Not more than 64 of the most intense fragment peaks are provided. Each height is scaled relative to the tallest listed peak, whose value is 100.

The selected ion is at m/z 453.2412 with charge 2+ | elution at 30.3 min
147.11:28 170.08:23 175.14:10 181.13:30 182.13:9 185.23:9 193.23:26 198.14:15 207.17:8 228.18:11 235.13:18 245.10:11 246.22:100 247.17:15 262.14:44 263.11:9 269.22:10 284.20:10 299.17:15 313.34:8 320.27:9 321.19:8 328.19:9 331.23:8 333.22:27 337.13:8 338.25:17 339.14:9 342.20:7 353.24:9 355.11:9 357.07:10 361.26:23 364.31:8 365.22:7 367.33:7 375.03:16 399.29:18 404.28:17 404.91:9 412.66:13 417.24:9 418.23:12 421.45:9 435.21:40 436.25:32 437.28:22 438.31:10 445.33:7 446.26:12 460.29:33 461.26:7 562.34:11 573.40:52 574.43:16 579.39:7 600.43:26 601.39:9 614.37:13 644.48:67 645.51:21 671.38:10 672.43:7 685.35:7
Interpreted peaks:
- 147.11: y1
- 228.18: y2-H2O
- 245.10: b2-NH3
- 246.22: y2
- 262.14: b2
- 333.22: b3
- 361.26: y3
- 446.26: b4
- 460.29: y4
- 461.26: y4+i
- 573.40: y5
- 574.43: y5+i
- 644.48: y6
- 645.51: y6+i
Candidates: {"NM[Oxidation]AIVDVK": "99%"}
PTMs: oxidation on M2; Formula: C38H68N10O13S; Calculated monoisotopic mass: 904.4688 Da; Bonds covered: 6 of 7; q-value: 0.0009

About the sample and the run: Plasma-derived extracellular vesicles from P. vivax-infected liver-chimeric FRG huHep mice were profiled by proteomics. Mice were uninfected, infected by mosquito bite or intravenous sporozoites, and some were treated with MMV048, tafenoquine or DMSO to enrich latent hypnozoites. The aim is to find parasite proteins in EVs as hypnozoite biomarkers. Sample details: material: plasma extracellular vesicles. Digestion enzyme: trypsin. The fragmentation method was HCD, and the measurements were made on Orbitrap Fusion Lumos. MS2 resolution: low (0.5 m/z tolerance).